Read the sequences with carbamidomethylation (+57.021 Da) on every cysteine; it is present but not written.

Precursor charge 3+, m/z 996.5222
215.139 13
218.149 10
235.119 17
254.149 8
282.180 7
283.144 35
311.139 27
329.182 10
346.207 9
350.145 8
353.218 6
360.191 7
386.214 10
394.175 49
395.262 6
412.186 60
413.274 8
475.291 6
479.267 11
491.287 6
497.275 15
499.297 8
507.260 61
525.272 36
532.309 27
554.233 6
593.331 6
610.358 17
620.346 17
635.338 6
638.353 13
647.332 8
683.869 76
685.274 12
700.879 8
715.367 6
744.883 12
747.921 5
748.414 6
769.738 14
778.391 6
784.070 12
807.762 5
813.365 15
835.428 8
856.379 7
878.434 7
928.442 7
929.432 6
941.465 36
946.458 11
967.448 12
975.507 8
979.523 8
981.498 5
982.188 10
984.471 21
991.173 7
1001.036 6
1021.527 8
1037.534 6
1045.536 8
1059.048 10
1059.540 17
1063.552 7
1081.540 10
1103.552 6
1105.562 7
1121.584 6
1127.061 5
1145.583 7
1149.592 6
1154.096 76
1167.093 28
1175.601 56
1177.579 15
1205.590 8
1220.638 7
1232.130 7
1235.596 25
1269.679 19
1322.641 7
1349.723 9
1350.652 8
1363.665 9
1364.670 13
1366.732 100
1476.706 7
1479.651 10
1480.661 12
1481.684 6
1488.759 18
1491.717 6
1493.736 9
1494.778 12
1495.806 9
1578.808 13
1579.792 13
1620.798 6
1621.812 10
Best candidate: FYTLIPHDFGMK(+43.01)KPPLLNNADSVQAK
Reliability: 0.85
Lower-ranked matches: FYTLIPHDFGMKK(+43.01)PPLLNNADSVQAK - 0.10
Modified residues: carbamylation on K12
Precursor error: +2.4 ppm
Cleavages seen: 16 of 25
Species: Homo sapiens
Measured neutral mass: 2986.545 Da
Annotation (top candidate):
- y13, 1366.732
- y13++, 683.869
- b4-H2O, 507.260
- b3, 412.186
- y21++, 1175.601
- b3-H2O, 394.175
- b4, 525.272
- a2, 283.144
- y21-NH3++, 1167.093
- y5, 532.309
- b2, 311.139
- y12, 1269.679
- b5-H2O, 620.346
- a5, 610.358
- internal PH, 235.119
- y10, 1059.540
- a4, 497.275
- b5, 638.353
- internal TL, 215.139
- internal PHDFGM, 685.274
- y9, 946.458
- y3-NH3, 329.182
- b13, 1621.812
- y2, 218.149
- b12, 1493.736
- y3, 346.207
- y13-NH3, 1349.723
- internal PHD, 350.145
- y6, 647.332
- y9-H2O, 928.442
- b11, 1322.641
- b12-NH3, 1476.706
- y22++, 1232.130
- y18++, 1001.036
- internal YTLI, 491.287
- y12++, 635.338
- y9-NH3, 929.432
- internal PHDFG, 554.233
- y20++, 1127.061
- y14++, 747.921

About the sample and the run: This one is from Homo sapiens. Sample conditions: strain: LoVo. Enzyme used for proteolysis: trypsin. Fragmentation used: HCD.